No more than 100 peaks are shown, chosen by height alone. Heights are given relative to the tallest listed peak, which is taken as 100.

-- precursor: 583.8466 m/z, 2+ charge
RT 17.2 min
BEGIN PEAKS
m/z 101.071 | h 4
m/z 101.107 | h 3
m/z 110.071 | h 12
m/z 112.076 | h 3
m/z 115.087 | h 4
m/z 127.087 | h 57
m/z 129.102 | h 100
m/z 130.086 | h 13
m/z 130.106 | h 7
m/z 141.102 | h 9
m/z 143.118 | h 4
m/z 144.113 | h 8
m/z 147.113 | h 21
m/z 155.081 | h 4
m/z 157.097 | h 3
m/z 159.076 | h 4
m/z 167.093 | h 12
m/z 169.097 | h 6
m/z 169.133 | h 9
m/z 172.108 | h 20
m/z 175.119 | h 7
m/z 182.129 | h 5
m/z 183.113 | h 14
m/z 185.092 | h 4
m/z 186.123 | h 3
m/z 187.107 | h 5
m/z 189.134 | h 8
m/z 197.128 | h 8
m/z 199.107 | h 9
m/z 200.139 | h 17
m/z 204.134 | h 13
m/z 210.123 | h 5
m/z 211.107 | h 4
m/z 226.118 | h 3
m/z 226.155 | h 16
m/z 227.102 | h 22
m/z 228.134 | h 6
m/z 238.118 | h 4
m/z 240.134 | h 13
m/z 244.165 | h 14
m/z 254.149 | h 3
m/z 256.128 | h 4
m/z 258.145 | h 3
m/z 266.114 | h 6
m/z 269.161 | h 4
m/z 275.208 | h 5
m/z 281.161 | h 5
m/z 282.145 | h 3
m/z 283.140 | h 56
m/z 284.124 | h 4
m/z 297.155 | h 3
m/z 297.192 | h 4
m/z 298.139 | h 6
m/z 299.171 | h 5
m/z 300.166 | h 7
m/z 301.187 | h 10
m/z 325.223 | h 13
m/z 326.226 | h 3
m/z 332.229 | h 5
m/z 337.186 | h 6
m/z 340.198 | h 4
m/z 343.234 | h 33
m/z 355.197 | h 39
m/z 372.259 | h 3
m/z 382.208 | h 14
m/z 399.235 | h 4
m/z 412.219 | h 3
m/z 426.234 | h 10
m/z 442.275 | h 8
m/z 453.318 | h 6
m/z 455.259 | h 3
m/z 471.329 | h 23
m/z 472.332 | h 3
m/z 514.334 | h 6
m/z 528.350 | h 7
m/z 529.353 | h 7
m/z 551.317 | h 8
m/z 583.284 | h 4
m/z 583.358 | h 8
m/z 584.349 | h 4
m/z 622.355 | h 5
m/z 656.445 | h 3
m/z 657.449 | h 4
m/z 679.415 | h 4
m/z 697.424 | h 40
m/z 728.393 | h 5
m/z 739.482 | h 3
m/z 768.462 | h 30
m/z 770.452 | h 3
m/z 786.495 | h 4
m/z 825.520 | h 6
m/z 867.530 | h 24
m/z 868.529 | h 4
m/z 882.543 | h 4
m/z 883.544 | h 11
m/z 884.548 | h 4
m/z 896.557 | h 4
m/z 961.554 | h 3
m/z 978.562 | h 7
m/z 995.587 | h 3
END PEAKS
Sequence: [+43.0058]-KQVAPEKPVK 0.99
Modifications: carbamylation on the N-terminus | Precursor error: -2.8 ppm | Intensity explained: 52% | Stretches of unproven order: P5-E6, P8-V9
Annotation:
ion	m/z
y1	147.113
y3	343.234
y4	471.329
y6	697.424
y7	768.462
y8	867.530
y9	995.587
b1	172.108
b2	300.166
b3	399.235
y1-H2O	129.102
y1-NH3	130.086
y3-H2O	325.223
y4-H2O	453.318
y6-H2O	679.415
y9-NH3	978.562
b2-NH3	283.140
b3-NH3	382.208
a1	144.113
internal APE	298.139
internal QVA	299.171
internal PEK-H2O	337.186
internal PEK	355.197
internal APEK	426.234
internal PEKPV	551.317
imm(Q)	101.071
imm(K)	101.107
y1-H2O isotope	130.106
y3-H2O isotope	326.226
y4 isotope	472.332
y8 isotope	868.529

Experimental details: Material from Homo sapiens was analysed. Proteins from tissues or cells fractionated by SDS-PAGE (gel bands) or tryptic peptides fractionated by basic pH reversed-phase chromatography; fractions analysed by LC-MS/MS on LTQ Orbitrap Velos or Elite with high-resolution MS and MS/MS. Proteolysis: trypsin. Fragmentation technique: HCD.